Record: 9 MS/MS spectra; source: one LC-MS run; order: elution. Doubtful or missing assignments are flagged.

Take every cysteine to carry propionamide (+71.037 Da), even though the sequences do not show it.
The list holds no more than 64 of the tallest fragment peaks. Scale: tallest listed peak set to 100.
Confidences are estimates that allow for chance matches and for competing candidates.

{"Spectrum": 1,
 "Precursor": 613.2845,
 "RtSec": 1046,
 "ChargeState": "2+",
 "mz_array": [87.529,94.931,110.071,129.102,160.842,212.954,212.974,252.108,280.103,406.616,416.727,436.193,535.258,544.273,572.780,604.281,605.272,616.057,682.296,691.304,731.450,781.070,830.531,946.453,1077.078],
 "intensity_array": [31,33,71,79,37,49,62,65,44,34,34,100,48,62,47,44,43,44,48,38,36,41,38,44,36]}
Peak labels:
mz,ion
544.273,y(5)
691.304,y(6)
946.453,y(9)
280.103,b(2)
436.193,b(4)
535.258,b(5)
682.296,b(6)
129.102,y(1)-18
252.108,a(2)
604.281,p-18^2
110.071,immonium H
Proposed sequence: [Formyl]-NHGVVM[Oxidation]PDANK [30%]
Precursor neutral mass: 1224.554 Da

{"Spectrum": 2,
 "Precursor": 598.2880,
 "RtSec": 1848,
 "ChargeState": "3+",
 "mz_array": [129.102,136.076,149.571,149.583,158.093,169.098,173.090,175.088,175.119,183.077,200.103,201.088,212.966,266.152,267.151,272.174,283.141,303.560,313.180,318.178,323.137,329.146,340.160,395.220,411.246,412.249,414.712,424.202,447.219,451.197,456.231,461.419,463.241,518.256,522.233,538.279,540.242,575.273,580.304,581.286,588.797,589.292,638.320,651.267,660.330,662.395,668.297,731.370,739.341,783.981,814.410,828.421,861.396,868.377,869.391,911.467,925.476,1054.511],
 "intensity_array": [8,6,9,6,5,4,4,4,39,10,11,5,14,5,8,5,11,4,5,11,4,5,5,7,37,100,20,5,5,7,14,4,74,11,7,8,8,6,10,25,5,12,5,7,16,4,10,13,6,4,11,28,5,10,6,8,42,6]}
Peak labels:
mz,ion
175.119,y(1)
318.178,y(2)
447.219,y(3)
518.256,y(4)
589.292,y(5)
660.330,y(6)
731.370,y(7)
828.421,y(8)
414.712,y(8)^2
925.476,y(9)
463.241,y(9)^2
1054.511,y(10)
861.396,y(17)^2
200.103,b(2)
329.146,b(3)
540.242,b(6)
668.297,b(7)
739.341,b(8)
868.377,b(9)
158.093,y(1)-17
183.077,b(2)-17
522.233,b(6)-18
651.267,b(7)-17
169.098,int. PA
173.090,int. AE-28
201.088,int. AE
266.152,int. PPA
283.141,int. PGQ
340.160,int. GPGQ
Proposed sequence: AQEGPGQAEPPAAAAEE[Methyl]R [80%]; else AQEGPGQAEPPAAAAE[Methyl]ER [10%]
Protein: Na(+)/H(+) exchange regulatory cofactor NHE-RF1 (NHERF1, Q3SZK8); Precursor neutral mass: 1791.842 Da

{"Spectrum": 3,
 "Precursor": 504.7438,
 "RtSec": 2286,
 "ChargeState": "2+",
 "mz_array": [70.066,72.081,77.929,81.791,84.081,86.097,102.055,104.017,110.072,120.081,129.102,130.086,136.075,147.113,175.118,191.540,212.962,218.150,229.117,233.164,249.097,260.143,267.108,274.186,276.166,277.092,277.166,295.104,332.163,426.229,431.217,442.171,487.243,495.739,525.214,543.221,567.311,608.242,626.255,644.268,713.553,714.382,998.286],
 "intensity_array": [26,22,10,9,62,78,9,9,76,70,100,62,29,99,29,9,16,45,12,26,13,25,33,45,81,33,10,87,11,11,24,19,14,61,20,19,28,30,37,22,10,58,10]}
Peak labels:
mz,ion
147.113,y(1)
218.150,y(2)
567.311,y(5)
714.382,y(6)
426.229,y(7)^2
295.104,b(2)
442.171,b(3)
543.221,b(4)
644.268,b(5)
129.102,y(1)-18
130.086,y(1)-17
277.092,b(2)-18
525.214,b(4)-18
626.255,b(5)-18
267.108,a(2)
495.739,p-18^2
84.081,immonium K-17
102.055,immonium E
110.072,immonium H
120.081,immonium F
Proposed sequence: [Formyl]-EHFTTFAK [90%]
PTMs: formylation on the N-terminus; Monoisotopic mass: 1007.4712 Da; Bond coverage: 7 of 7; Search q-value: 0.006; Protein: Prostaglandin-H2 D-isomerase (PTGDS, O02853); Precursor neutral mass: 1007.473 Da

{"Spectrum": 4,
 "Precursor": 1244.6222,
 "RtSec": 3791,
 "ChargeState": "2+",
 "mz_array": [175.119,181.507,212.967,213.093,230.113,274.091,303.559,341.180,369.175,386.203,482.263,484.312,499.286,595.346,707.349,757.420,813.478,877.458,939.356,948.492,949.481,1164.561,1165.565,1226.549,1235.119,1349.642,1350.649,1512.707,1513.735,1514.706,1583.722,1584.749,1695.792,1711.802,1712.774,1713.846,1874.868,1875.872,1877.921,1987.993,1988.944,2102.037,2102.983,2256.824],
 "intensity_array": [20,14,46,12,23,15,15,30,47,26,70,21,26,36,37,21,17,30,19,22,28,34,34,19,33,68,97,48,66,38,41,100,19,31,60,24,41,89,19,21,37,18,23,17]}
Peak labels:
mz,ion
175.119,y(1)
707.349,y(6)
877.458,y(8)
948.492,y(9)
1164.561,y(11)
1349.642,y(13)
1512.707,y(14)
1711.802,y(16)
1874.868,y(17)
230.113,b(2)
386.203,b(4)
499.286,b(5)
369.175,b(4)-17
482.263,b(5)-17
595.346,b(6)-17
757.420,b(7)-18
1235.119,p-17^2
1165.565,y(11)+i
1350.649,y(13)+i
1875.872,y(17)+i
Proposed sequence: QTGVLLYQAYGQSEAGISCGTLR at M+2 [90%]; else QTGVLLYQ[Deamidated]AYGQSEAGISCGTLR at M+1 [10%]
PTMs: only the fixed ones; Monoisotopic mass: 2485.2271 Da; Bond coverage: 12 of 22; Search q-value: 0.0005; Protein: medium-chain acyl-CoA ligase (ACSM1, F1MPP7); Precursor neutral mass: 2487.230 Da (M+2 peak)

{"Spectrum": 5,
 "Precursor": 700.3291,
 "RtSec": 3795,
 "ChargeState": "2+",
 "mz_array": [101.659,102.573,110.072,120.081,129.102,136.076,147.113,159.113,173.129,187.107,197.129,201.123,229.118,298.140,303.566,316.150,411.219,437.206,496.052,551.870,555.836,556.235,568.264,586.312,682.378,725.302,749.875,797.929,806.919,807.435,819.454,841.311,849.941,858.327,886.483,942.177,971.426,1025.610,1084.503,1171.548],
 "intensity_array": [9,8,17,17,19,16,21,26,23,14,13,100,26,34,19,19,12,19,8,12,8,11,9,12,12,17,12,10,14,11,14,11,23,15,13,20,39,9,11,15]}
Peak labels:
mz,ion
556.235,y(5)
971.426,y(8)
1084.503,y(9)
1171.548,y(10)
229.118,b(2)
316.150,b(3)
841.311,y(7)-17
298.140,b(3)-18
411.219,b(4)-18
568.264,b(10)-18^2
201.123,a(2)
110.072,immonium H
Proposed sequence: DISILQCHGDLD [90%]
PTMs: only the fixed ones; Monoisotopic mass: 1398.6449 Da; Bond coverage: 4 of 11; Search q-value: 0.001; Protein: Acyl-protein thioesterase 1 (LYPLA1, Q3MHR0); Precursor neutral mass: 1398.644 Da

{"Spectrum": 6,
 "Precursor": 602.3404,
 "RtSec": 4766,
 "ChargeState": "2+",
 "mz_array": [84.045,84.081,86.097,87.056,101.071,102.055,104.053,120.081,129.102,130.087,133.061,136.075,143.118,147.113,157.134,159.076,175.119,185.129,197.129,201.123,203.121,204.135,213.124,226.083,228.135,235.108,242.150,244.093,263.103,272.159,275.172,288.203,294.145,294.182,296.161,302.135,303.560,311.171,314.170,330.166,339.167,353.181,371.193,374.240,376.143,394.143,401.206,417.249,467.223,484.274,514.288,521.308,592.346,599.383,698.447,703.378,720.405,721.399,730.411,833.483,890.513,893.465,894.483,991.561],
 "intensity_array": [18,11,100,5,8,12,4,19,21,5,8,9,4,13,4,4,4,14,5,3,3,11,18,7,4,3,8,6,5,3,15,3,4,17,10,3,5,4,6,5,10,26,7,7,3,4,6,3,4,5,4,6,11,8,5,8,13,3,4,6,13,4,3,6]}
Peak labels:
mz,ion
147.113,y(1)
204.135,y(2)
275.172,y(3)
374.240,y(4)
521.308,y(5)
592.346,y(6)
720.405,y(7)
833.483,y(8)
417.249,y(8)^2
890.513,y(9)
991.561,y(10)
213.124,b(2)
314.170,b(3)
371.193,b(4)
484.274,b(5)
129.102,y(1)-18
130.087,y(1)-17
703.378,y(7)-17
296.161,b(3)-18
353.181,b(4)-18
185.129,a(2)
159.076,int. TG
228.135,int. VAG
242.150,int. IQ
272.159,int. ITG
84.045,immonium Q-17
84.081,immonium K-17
86.097,immonium L/I
101.071,immonium Q
120.081,immonium F
Proposed sequence: [Formyl]-AITGIQAFVAGK [85%]
PTMs: formylation on the N-terminus; Monoisotopic mass: 1202.6659 Da; Bond coverage: 10 of 11; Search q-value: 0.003; Protein: Glutaryl-CoA dehydrogenase, mitochondrial (GCDH, Q2KHZ9); Precursor neutral mass: 1202.666 Da

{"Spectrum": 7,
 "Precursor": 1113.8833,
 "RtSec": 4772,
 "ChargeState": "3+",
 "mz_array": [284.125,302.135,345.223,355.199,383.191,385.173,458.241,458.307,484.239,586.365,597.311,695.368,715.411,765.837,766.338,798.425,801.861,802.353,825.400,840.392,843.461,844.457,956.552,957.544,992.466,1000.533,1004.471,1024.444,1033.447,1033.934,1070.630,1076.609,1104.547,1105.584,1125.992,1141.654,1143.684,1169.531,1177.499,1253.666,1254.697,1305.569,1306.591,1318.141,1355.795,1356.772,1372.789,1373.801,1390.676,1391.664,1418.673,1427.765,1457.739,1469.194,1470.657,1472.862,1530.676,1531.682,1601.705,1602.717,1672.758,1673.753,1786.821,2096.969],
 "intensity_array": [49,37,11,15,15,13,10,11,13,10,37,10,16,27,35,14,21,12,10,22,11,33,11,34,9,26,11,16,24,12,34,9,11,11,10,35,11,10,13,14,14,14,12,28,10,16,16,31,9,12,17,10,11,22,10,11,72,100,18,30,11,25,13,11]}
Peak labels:
mz,ion
345.223,y(3)
597.311,y(5)
840.392,y(8)
1177.499,y(10)
1305.569,y(12)
1531.682,y(14)
766.338,y(14)^2
1602.717,y(15)
801.861,y(15)^2
1673.753,y(16)
1786.821,y(17)
2096.969,y(19)
1169.531,y(21)^2
1318.141,y(24)^2
1418.673,y(27)^2
1469.194,y(28)^2
302.135,b(3)
284.125,b(3)-18
383.191,b(4)-18
484.239,b(5)-18
355.199,int. GSPL
Proposed sequence: VDSVTGGSPLSIQFYLAAPQ[Deamidated]GACYGADHDLGR at M+2 [65%]; else VDSVTGGSPLSIQ[Deamidated]FYLAAPQGACYGADHDLGR at M+2 [20%]
Protein: All-trans-retinol 13,14-reductase (RETSAT, E1BDK9); Precursor neutral mass: 3338.628 Da (M+2 peak)

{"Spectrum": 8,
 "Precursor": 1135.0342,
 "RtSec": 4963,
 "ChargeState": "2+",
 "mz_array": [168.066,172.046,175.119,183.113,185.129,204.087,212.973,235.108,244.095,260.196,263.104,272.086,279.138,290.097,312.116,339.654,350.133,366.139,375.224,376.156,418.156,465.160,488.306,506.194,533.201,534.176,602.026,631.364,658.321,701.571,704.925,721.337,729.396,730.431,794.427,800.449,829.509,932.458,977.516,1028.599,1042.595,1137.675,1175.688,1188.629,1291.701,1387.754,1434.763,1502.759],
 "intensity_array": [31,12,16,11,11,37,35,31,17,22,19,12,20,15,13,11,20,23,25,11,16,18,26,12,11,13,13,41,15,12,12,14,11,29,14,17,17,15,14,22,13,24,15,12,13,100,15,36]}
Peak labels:
mz,ion
260.196,y(2)
375.224,y(3)
488.306,y(4)
631.364,y(5)
730.431,y(6)
829.509,y(7)
1028.599,y(9)
1387.754,y(12)
1502.759,y(13)
263.104,b(2)
350.133,b(3)
465.160,b(4)
534.176,b(5)-18
235.108,a(2)
272.086,int. SDS-18
290.097,int. SDS
418.156,int. DSSQ
658.321,int. PDFAQV
Proposed sequence: DFSDSSQDPDFAQVVE[Methyl]LDLK [90%]
PTMs: methylation on E16; Monoisotopic mass: 2268.0434 Da; Bond coverage: 12 of 19; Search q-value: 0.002; Protein: Cytoplasmic aconitate hydratase (ACO1, Q0VCU1); Precursor neutral mass: 2268.054 Da

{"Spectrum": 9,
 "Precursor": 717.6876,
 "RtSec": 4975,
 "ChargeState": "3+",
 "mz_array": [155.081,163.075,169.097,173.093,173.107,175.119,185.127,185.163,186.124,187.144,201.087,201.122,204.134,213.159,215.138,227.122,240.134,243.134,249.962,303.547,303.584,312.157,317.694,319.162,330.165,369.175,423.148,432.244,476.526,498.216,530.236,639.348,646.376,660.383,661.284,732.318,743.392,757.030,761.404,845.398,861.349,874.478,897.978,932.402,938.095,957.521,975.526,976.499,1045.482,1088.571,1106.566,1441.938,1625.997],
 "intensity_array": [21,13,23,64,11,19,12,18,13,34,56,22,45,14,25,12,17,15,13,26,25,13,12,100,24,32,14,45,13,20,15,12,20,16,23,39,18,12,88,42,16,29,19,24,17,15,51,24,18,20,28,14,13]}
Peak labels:
mz,ion
204.134,y(2)
319.162,y(3)
432.244,y(4)
646.376,y(6)
761.404,y(7)
874.478,y(8)
975.526,y(9)
1106.566,y(10)
201.087,b(2)
369.175,b(4)
861.349,b(8)
932.402,b(9)
1045.482,b(10)
186.124,y(2)-18
743.392,y(7)-18
957.521,y(9)-18
1088.571,y(10)-18
173.093,a(2)
169.097,int. PA
185.127,int. AL
187.144,int. TI-28
215.138,int. TI
240.134,int. PAA
312.157,int. TID-18
330.165,int. TID
498.216,int. PAAEE
661.284,int. PAAEEY
Proposed sequence: AEPAAEEYALMTIDTIIN[Deamidated]GK [99%]
PTMs: deamidation on N18; Monoisotopic mass: 2150.0453 Da; Bond coverage: 12 of 19; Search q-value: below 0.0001; Protein: Glutamate--cysteine ligase (GCLC, A0A3Q1MN33); Precursor neutral mass: 2150.041 Da

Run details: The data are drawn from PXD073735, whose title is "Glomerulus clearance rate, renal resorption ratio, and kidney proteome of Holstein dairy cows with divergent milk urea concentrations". Organism(s): Bos taurus. Recorded for this sample: strain: German Holstein; material: kidney cortex and medulla; medium: total mixed ration, 15% crude protein. For digestion, trypsin was used. Data acquired on Q Exactive HF.